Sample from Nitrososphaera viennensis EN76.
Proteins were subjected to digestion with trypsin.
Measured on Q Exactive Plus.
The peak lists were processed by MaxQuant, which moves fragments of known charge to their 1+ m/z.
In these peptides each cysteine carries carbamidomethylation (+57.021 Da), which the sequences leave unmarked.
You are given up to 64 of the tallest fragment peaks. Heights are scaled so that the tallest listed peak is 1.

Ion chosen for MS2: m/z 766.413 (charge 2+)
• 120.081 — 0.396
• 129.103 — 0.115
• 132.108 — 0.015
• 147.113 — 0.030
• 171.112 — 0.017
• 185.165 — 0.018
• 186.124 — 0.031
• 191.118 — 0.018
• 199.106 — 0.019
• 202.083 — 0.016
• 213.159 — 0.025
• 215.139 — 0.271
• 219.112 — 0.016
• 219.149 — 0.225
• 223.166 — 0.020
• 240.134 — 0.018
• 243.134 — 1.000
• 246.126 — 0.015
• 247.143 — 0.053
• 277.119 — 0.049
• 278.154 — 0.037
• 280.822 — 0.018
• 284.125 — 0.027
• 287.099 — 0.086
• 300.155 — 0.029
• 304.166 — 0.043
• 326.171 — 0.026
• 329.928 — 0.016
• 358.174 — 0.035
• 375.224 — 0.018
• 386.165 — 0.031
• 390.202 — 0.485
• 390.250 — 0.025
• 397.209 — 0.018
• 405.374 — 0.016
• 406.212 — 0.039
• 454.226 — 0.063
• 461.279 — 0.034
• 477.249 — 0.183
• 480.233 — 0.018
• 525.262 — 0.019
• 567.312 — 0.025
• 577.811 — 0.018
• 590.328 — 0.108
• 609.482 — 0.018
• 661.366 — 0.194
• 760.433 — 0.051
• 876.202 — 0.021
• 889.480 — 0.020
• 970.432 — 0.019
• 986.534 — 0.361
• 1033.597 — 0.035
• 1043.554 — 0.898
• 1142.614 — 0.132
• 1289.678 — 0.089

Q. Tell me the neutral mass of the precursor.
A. (m/z − 1.00728) × 2 = 1530.811 Da.

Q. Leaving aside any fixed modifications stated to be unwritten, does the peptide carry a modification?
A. Nope.

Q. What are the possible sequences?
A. LEFVGPEVAIAQMK [confident]

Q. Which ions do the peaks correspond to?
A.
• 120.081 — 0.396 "imm(F)"
• 129.103 — 0.115 "y1-H2O"
• 132.108 — 0.015 "?"
• 147.113 — 0.030 "y1"
• 171.112 — 0.017 "VA internal"
• 185.165 — 0.018 "?"
• 186.124 — 0.031 "?"
• 191.118 — 0.018 "?"
• 199.106 — 0.019 "?"
• 202.083 — 0.016 "?"
• 213.159 — 0.025 "?"
• 215.139 — 0.271 "a2"
• 219.112 — 0.016 "?"
• 219.149 — 0.225 "FV-CO internal"
• 223.166 — 0.020 "?"
• 240.134 — 0.018 "?"
• 243.134 — 1.000 "b2"
• 246.126 — 0.015 "?"
• 247.143 — 0.053 "FV internal"
• 277.119 — 0.049 "EF internal"
• 278.154 — 0.037 "y2"
• 280.822 — 0.018 "?"
• 284.125 — 0.027 "GPE internal"
• 287.099 — 0.086 "?"
• 300.155 — 0.029 "EVA internal"
• 304.166 — 0.043 "FVG internal"
• 326.171 — 0.026 "PEV internal"
• 329.928 — 0.016 "?"
• 358.174 — 0.035 "?"
• 375.224 — 0.018 "?"
• 386.165 — 0.031 "?"
• 390.202 — 0.485 "b3"
• 390.250 — 0.025 "?"
• 397.209 — 0.018 "PEVA internal"
• 405.374 — 0.016 "?"
• 406.212 — 0.039 "y3"
• 454.226 — 0.063 "?"
• 461.279 — 0.034 "?"
• 477.249 — 0.183 "y4"
• 480.233 — 0.018 "?"
• 525.262 — 0.019 "?"
• 567.312 — 0.025 "?"
• 577.811 — 0.018 "?"
• 590.328 — 0.108 "y5"
• 609.482 — 0.018 "?"
• 661.366 — 0.194 "y6"
• 760.433 — 0.051 "y7"
• 876.202 — 0.021 "?"
• 889.480 — 0.020 "y8"
• 970.432 — 0.019 "?"
• 986.534 — 0.361 "y9"
• 1033.597 — 0.035 "?"
• 1043.554 — 0.898 "y10"
• 1142.614 — 0.132 "y11"
• 1289.678 — 0.089 "y12"

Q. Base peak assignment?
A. You are looking at b2 at m/z 243.134, which corresponds to the first 2 residues (LE), charge 1+.